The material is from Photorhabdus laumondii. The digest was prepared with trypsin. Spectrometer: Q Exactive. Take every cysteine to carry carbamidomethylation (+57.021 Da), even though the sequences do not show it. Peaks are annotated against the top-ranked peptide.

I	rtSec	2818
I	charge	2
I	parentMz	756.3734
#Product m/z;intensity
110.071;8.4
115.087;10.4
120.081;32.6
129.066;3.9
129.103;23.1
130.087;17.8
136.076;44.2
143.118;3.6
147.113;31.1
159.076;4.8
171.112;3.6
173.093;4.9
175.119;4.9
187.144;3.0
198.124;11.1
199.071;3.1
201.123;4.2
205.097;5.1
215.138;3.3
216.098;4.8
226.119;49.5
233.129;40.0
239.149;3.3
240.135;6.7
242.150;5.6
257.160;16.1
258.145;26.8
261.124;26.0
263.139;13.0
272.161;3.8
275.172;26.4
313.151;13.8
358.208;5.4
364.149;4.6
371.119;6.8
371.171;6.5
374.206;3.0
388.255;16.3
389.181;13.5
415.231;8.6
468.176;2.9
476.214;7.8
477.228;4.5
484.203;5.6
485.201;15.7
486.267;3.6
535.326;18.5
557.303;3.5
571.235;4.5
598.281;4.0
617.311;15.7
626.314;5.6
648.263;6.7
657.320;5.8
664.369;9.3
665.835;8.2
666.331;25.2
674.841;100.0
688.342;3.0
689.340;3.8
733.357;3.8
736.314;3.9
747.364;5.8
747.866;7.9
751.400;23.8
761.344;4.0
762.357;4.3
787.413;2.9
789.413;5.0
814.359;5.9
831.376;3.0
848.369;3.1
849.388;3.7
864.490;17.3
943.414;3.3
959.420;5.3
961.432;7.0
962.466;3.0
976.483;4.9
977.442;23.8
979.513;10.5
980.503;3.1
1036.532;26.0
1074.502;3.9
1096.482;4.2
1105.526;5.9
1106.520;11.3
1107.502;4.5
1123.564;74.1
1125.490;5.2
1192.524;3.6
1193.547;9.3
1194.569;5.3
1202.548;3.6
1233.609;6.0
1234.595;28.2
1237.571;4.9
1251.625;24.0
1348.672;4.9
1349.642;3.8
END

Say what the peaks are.
y1 +K at 147.113 | y2 +Q at 275.172 | y3 +L at 388.255 | y4 +F at 535.326 | y5 +E at 664.369 | y6 +S at 751.400 | y7 +L at 864.490 | y8 +D at 979.513 | y9 +G at 1036.532 | y10 +S at 1123.564 | y11 +Q at 1251.625 | y11²⁺ at 626.314 | y12 +P at 1348.672 | y12²⁺ at 674.841 | b2 +YP at 261.124 | b3 +Q at 389.181 | b4 +S at 476.214 | b6 +GD at 648.263 | b7 +L at 761.344 | b11 at 1237.571 | y1-H2O at 129.103 | y1-NH3 at 130.087 | y2-H2O at 257.160 | y2-NH3 at 258.145 | y11-H2O at 1233.609 | y11-NH3 at 1234.595 | y11-H2O²⁺ at 617.311 | y12-H2O²⁺ at 665.835 | y12-NH3²⁺ at 666.331 | b3-H2O at 371.171 | b9-H2O at 959.420 | a2 at 233.129 | a7 at 733.357 | precursor-H2O²⁺ at 747.364 | precursor-NH3²⁺ at 747.866 | PQ-CO internal at 198.124 | LS internal at 201.123 | QS internal at 216.098 | PQ internal at 226.119 | LQ internal at 242.150 | PQS internal at 313.151 | SEF internal at 364.149 | LSEF internal at 477.228 | PQSGD internal at 485.201 | PQSGDL internal at 598.281 | Imm-F at 120.081 | Imm-Y at 136.076 | y8 13C at 980.503

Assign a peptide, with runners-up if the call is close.
YPQSGDLSEFLQK 0.99
Another precursor seems to contribute: FGISEGMVMAAGPGGK, charge 2, m/z 754.87; its peaks: b2 at 205.097 | y4 at 358.208 | y5 at 415.231 | y6 at 486.267 | y7 at 557.303 | y8 at 688.342 | y9 at 787.413